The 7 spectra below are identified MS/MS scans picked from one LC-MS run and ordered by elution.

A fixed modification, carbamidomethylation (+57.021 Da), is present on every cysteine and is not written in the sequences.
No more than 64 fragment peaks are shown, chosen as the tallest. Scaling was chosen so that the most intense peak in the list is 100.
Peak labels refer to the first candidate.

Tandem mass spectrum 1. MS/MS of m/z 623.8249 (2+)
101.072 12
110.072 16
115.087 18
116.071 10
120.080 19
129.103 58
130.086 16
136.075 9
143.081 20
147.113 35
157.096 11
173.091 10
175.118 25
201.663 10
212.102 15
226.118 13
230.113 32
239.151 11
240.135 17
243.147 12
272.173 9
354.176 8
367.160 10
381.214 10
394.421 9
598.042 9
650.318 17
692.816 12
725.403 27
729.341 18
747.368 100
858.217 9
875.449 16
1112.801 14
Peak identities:
y(1) +K	147.113
y(3) +SF	381.214
y(6) +PGD	650.318
y(7) +P	747.368
b(2) +AA	143.081
y(1)-H2O	129.103
y(1)-NH3	130.086
b(3)-H2O	226.118
b(4)-H2O	354.176
a(2)	115.087
internal AT	173.091
internal TQ-H2O	212.102
internal TQ	230.113
internal PPGD	367.160
Q immonium	101.072
F immonium	120.080
Best hit: AATQKPPGDSFK
Chance of being right: 99%
Elemental formula: C55H87N15O18
From protein: Enoyl-CoA hydratase EchA19 (echA19, O53561)

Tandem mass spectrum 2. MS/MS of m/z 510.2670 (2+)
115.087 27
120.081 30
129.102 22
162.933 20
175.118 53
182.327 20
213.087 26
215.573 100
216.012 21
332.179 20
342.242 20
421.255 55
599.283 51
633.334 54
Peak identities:
y(1) +R	175.118
y(3) +VF	421.255
y(5) +PD	633.334
b(5)	599.283
b(2)-H2O	213.087
F immonium	120.081
Best hit: ETRPDVFR
Chance of being right: 90%
Elemental formula: C44H70N14O14

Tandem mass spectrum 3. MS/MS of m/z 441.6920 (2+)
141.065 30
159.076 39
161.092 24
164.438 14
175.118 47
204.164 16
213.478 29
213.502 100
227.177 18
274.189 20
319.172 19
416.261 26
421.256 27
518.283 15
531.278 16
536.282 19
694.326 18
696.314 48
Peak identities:
y(1) +R	175.118
y(2) +V	274.189
y(3) +F	421.256
y(4) +D	536.282
y(5) +C	696.314
a(2)	159.076
Best hit: GECDFVR
Chance of being right: 99%
Elemental formula: C36H55N11O13S
From protein: Steroid C26-monooxygenase (cyp142, P9WPL5)

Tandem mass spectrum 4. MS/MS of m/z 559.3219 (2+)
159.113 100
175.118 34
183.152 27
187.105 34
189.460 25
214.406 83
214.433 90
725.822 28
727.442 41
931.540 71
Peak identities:
y(1) +R	175.118
y(7)	727.442
y(9) +GF	931.540
b(2) +SV	187.105
a(2)	159.113
Best hit: SVGFVTPVGVR
Chance of being right: 90%
Elemental formula: C51H84N14O14
From protein: Acyl-CoA thioesterase (fadM_2, A0A045HBT9)

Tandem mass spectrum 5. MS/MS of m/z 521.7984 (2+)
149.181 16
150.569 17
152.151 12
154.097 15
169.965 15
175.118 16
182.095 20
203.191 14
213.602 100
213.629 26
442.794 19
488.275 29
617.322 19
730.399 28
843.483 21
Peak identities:
y(1) +R	175.118
y(4) +LAE	488.275
y(5) +E	617.322
y(6) +L	730.399
y(7) +L	843.483
b(2)-H2O	182.095
Best hit: QALLELAER
Chance of being right: 99%
Elemental formula: C45H79N13O15
From protein: ATP synthase subunit b-delta (atpFH, P9WPV3)

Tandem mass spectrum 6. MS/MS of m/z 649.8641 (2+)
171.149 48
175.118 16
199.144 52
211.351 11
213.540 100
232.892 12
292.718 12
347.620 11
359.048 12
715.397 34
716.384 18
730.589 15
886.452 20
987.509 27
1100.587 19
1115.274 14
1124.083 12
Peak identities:
y(1) +R	175.118
y(6)	715.397
y(8) +GN	886.452
y(9) +T	987.509
y(10) +I	1100.587
b(2) +VV	199.144
a(2)	171.149
Best hit: VVITGNPVTGWR
Chance of being right: 90%
Elemental formula: C59H95N17O16

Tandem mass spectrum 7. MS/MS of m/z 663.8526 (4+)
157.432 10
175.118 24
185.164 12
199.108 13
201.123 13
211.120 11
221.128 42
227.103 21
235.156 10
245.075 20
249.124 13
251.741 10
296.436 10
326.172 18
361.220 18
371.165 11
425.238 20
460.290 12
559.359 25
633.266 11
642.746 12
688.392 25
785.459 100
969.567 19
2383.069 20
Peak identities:
y(1) +R	175.118
y(3) +VS	361.220
y(4) +V	460.290
y(5) +V	559.359
y(6) +E	688.392
y(7) +P	785.459
y(9) +AL	969.567
b(2) +TF	249.124
a(2)	221.128
internal PE-CO	199.108
internal PE	227.103
internal DE	245.075
internal PEV	326.172
internal PEVV	425.238
Best hit: TFFGETALAAGFIDEIALPEVVVSR
Chance of being right: 90%
Elemental formula: C123H190N28O37
From protein: Enoyl-CoA hydratase EchA3 (echA3, A0A2I7W4I2)

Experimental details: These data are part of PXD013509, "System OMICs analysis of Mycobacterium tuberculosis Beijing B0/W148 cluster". Sample: Mycobacterium tuberculosis. Proteogenomic and multi-omics characterisation of Mycobacterium tuberculosis strain RUS_B0, a representative of the Beijing B0/W148 cluster, compared with reference strain H37Rv. Label-free proteomics of cultured cells was combined with genome and RNA-seq data to find expression differences, correct gene start sites and identify new genes; the H37Rv proteome came from a separate dataset. Conditions of this sample: material: cells; medium: Middlebrook 7H9 with OADC; extract: whole-cell lysate, in-gel trypsin digest. Proteolysis: trypsin. What were the spectra measured on? Q Exactive.